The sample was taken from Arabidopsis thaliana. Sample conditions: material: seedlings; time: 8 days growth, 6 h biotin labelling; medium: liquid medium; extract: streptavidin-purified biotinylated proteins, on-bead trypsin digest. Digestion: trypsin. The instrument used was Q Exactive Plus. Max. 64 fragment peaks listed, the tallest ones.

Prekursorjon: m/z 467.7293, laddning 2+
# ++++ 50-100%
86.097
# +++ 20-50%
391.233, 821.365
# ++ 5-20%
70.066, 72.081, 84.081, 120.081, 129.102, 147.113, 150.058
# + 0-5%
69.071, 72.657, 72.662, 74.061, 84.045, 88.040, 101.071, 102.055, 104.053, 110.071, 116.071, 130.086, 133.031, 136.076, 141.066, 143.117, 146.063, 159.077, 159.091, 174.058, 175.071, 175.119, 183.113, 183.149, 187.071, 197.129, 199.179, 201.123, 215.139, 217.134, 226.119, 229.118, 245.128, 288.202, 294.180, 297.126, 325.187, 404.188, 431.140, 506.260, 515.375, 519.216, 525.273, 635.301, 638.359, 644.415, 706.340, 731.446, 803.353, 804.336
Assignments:
- imm. P, 70.066
- imm. E-H2O, 84.045
- imm. K-NH3, 84.081
- imm. L/I, 86.097
- imm. D, 88.040
- imm. E, 102.055
- imm. F, 120.081
- y1-H2O, 129.102
- y1-NH3, 130.086
- y1, 147.113
- internal N[Deamidated]A-CO, 159.077
- internal N[Deamidated]A, 187.071
- a2, 201.123
- internal PF-CO, 217.134
- b2, 229.118
- internal PF, 245.128
- y2, 294.180
- y3, 391.233
- internal N[Deamidated]AED, 431.140
- y4, 506.260
- y5, 635.301
- y6, 706.340
- y7-H2O, 803.353
- y7-NH3, 804.336
- y7, 821.365
Call: IN[Deamidated]AEDPFK
Conf.: 99%
Chemical formula: C42H63N9O15
Calculated monoisotopic mass: 933.4444 Da
Bonds covered: 7 of 7
Residues whose order the peaks leave open: none